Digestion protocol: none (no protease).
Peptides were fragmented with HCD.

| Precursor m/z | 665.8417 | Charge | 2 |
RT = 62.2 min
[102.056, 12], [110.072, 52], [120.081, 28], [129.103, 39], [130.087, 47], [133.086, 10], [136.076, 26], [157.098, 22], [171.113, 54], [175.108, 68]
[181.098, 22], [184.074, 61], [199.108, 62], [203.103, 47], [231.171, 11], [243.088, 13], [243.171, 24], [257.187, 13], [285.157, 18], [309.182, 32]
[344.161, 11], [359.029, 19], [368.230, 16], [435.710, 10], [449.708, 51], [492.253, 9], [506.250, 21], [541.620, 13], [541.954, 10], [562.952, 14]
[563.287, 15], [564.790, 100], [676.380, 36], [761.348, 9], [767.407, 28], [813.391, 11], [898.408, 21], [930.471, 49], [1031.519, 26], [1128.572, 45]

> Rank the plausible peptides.
TTPTYGDLNHLV [99%]

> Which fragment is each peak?
564.79 -> y10(2+) | 175.11 -> a2 | 110.07 -> imm H | 930.47 -> y8 | 203.10 -> b2 | 1128.57 -> y10 | 767.41 -> y7 | 136.08 -> imm Y | 1031.52 -> y9 | 368.23 -> y3 | 231.17 -> y2

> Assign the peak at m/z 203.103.
At m/z 203.103: b2, corresponding to the first 2 residues (TT), charge 1+.